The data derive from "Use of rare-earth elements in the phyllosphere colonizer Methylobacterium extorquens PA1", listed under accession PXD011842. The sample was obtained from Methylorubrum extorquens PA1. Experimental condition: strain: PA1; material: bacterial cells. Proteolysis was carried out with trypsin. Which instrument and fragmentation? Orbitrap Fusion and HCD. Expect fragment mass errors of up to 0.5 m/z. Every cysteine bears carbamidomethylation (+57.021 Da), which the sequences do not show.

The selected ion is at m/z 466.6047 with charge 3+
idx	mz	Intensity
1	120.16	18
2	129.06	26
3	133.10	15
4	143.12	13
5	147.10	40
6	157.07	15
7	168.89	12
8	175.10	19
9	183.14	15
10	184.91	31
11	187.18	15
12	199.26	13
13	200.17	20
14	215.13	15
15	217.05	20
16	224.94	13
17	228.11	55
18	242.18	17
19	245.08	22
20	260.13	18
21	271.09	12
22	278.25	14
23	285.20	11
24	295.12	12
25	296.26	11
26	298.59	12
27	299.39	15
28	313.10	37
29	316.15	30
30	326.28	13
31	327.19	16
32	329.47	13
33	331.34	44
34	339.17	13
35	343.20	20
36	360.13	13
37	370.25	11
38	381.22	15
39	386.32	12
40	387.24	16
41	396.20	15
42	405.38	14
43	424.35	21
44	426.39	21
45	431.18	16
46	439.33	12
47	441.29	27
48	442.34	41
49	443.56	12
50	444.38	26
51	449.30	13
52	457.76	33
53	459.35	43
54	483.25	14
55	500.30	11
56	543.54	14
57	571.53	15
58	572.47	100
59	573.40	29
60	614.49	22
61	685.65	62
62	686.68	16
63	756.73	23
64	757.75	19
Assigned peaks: 147.10 (y1 +K); 260.13 (y2 +L); 331.34 (y3 +A); 459.35 (y4 +Q); 572.47 (y5 +L); 685.65 (y6 +L); 756.73 (y7 +A); 228.11 (b3 +GGL); 327.19 (b4 +V); 442.34 (b5 +D); 424.35 (b5-H2O); 200.17 (a3); 573.40 (y5 iso1); 686.68 (y6 iso1)
Top hit: GGLVDEAALLQALK
Assignment confidence: 99%
Modified residues: none
Chemical formula: C62H108N16O20
Theoretical neutral mass: 1396.7926 Da
Precursor mass error: -0.2 ppm
Measured neutral mass: 1396.792 Da